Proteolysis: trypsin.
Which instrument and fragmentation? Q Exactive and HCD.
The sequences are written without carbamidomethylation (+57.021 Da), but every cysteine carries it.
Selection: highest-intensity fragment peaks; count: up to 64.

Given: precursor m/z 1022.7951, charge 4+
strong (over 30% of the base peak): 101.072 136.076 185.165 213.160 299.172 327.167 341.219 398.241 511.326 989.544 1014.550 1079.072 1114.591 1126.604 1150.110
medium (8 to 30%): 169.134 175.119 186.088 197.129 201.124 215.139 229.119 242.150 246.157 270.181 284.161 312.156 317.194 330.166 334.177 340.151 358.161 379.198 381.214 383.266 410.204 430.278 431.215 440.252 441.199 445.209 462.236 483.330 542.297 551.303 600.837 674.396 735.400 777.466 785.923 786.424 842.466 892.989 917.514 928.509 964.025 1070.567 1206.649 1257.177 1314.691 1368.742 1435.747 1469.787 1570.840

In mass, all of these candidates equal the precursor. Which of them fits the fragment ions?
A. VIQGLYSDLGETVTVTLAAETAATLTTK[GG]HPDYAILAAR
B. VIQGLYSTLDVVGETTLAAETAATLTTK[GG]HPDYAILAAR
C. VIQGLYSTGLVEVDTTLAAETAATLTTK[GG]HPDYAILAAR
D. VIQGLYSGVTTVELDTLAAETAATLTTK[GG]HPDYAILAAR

D, VIQGLYSGVTTVELDTLAAETAATLTTK[GG]HPDYAILAAR.

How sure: high, 99%
Peaks accounted for: [(175.119, "y1+"), (246.157, "y2+"), (317.194, "y3+"), (430.278, "y4+"), (777.466, "y7+"), (989.544, "y9+"), (1126.604, "y10+"), (1368.742, "y11+"), (1469.787, "y12+"), (735.400, "y12++"), (1570.840, "y13+"), (785.923, "y13++"), (842.466, "y14++"), (892.989, "y15++"), (928.509, "y16++"), (964.025, "y17++"), (1014.550, "y18++"), (1079.072, "y19++"), (1114.591, "y20++"), (1150.110, "y21++"), (1206.649, "y22++"), (1257.177, "y23++"), (1314.691, "y24++"), (1435.747, "y26++"), (213.160, "b2+"), (341.219, "b3+"), (398.241, "b4+"), (511.326, "b5+"), (674.396, "b6+"), (917.514, "b9+"), (1070.567, "y19-NH3++"), (381.214, "b4-NH3+"), (185.165, "a2+"), (483.330, "a5+"), (186.088, "internal QG"), (197.129, "internal TL-H2O"), (201.124, "internal VT"), (215.139, "internal TL"), (229.119, "internal VE"), (242.150, "internal IQ"), (299.172, "internal IQG"), (312.156, "internal TVE-H2O"), (330.166, "internal TVE"), (334.177, "internal GLY"), (340.151, "internal ELD-H2O"), (358.161, "internal ELD"), (431.215, "internal TTVE"), (462.236, "internal QGLY"), (101.072, "imm(Q)"), (136.076, "imm(Y)"), (786.424, "y13++ isotope")]